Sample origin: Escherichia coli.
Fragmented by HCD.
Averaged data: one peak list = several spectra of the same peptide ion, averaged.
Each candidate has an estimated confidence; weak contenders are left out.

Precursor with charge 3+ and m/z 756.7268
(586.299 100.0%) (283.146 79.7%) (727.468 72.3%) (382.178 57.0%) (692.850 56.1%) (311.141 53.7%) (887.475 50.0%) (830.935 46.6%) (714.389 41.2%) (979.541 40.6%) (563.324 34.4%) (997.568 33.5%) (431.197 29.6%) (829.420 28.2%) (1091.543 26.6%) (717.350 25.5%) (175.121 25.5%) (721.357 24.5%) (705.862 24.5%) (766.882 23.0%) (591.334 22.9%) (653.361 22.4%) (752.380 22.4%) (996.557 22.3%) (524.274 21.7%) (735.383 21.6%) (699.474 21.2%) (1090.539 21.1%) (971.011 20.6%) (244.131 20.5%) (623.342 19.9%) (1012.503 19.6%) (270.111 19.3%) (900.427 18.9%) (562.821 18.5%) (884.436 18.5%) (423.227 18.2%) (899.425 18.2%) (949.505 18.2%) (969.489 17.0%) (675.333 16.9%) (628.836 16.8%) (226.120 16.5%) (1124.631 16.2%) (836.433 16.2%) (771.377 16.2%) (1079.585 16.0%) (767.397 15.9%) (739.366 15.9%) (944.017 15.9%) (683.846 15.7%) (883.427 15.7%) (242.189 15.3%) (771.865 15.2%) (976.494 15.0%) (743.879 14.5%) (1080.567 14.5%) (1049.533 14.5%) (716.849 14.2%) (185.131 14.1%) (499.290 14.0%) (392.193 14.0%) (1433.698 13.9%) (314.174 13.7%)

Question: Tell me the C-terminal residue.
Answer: It is arginine (R).

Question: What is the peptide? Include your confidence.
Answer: YFALLKVN[Deamidated]EVNFDKPENAR (0.95)

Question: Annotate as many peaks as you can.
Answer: 175.12 y1, 586.30 y5, 714.39 y6, 829.42 y7, 976.49 y8, 1090.54 y9, 1433.70 y12, 717.35 y12(2+), 766.88 y13(2+), 830.94 y14(2+), 887.48 y15(2+), 944.02 y16(2+), 979.54 y17(2+), 653.36 y17(3+), 311.14 b2, 382.18 b3, 1079.59 b9, 971.01 y17-NH3(2+), 283.15 a2, 185.13 int AL, 242.19 int LK, 244.13 int DK, 1091.54 y9 iso1